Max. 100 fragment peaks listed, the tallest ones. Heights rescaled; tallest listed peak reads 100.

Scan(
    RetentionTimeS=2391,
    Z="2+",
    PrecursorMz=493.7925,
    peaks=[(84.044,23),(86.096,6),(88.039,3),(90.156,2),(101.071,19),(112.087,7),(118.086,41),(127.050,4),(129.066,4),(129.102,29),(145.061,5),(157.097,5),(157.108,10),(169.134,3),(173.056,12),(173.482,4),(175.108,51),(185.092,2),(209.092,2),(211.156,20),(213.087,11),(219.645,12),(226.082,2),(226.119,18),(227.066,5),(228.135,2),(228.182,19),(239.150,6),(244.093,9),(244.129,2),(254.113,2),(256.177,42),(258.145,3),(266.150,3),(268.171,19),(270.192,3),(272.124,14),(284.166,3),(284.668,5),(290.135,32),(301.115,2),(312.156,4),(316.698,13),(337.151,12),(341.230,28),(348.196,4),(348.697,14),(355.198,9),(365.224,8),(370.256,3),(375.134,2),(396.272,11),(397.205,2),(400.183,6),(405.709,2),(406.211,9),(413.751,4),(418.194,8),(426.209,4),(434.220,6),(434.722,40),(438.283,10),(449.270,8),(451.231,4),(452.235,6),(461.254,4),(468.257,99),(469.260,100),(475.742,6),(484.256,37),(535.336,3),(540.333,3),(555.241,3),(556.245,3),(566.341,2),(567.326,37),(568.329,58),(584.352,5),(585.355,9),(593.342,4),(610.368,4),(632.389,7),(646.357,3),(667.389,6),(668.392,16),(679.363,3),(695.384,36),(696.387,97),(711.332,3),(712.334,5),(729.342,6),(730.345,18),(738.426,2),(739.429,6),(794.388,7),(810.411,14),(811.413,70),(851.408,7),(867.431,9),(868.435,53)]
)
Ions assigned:
258.145 → y3
355.198 → y4
646.357 → y7
270.192 → b2
341.230 → b3
438.283 → b4
535.336 → b5
268.171 → b5++
632.389 → b6
316.698 → b6++
365.224 → b7++
413.751 → b8++
449.270 → b9++
86.096 → imm. L/I
112.087 → imm. R-NH3
Suggested sequence: RLAPPPPPAA
How sure: 90%
Modified residues: none; Monoisotopic mass: 985.5709 Da; Intensity explained: 9%; Bonds covered: 8 of 9; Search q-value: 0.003; Protein: Probable fibrosin-1 (FBRS, Q9HAH7); Observed mass: 985.570 Da
Probable co-eluting peptide: RVPDVQDGV (2+, m/z 492.76): y1 118.086, y2 175.108, b2 256.177, y3 290.135, y4 418.194, b4 468.257, b5 567.326, b6 695.384, y7 729.342, b7 810.411, b8 867.431

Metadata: The biological material was derived from Homo sapiens. Conditions of this sample: run type: fraction series; strain: SK-N-MC expressing HLA-A*02:01; material: cells; health: Ewing sarcoma; treatment: interferon gamma; dose: 100 IU/mL; time: 24 h; extract: HLA class I peptides (bb7.2 immunoprecipitation); fraction: 2. There was no protease digestion in this experiment. The measurements used Orbitrap Fusion as the mass spectrometer and HCD for fragmentation.